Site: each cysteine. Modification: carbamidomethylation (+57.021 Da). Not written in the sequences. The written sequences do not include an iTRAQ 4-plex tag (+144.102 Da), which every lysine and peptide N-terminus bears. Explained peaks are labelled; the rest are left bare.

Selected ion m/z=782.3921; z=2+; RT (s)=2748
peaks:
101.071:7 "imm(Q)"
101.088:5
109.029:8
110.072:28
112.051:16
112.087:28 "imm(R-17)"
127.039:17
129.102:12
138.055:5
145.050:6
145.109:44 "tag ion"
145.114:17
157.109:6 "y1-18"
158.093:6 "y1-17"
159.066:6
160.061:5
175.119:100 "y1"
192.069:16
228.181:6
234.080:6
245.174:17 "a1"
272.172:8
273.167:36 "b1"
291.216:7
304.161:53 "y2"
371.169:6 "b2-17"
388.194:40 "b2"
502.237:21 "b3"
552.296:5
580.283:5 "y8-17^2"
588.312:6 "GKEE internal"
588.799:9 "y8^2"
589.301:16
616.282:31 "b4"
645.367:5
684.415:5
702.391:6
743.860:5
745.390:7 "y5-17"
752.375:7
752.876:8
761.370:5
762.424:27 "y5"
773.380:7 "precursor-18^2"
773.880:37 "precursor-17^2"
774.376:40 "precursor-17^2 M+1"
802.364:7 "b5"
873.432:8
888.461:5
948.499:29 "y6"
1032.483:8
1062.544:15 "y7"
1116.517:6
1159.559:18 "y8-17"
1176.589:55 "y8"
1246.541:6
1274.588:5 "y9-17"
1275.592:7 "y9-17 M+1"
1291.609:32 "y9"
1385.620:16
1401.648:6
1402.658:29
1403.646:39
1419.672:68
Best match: QDNNWGKEER
Estimated confidence: 99%
Lower-ranked matches: -
Error: +1.0 ppm | Explained intensity: 62% | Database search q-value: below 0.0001 | From protein: Galectin-3 (Lgals3, P16110) | Position in protein: 191-200 | Measured neutral mass: 1562.770 Da | Order not shown by the fragments: G6-E8

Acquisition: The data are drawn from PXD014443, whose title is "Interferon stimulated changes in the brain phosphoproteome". Sample source (organism): Mus musculus. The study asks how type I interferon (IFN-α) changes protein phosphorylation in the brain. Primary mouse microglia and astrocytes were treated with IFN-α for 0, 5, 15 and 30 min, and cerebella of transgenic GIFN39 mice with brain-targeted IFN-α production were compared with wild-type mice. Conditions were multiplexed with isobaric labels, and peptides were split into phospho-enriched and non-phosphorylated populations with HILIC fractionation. Sample conditions: material: primary astrocytes; extract: singly phosphorylated peptides; fraction: 2. The sample was digested using trypsin. Acquisition instrument: Q Exactive.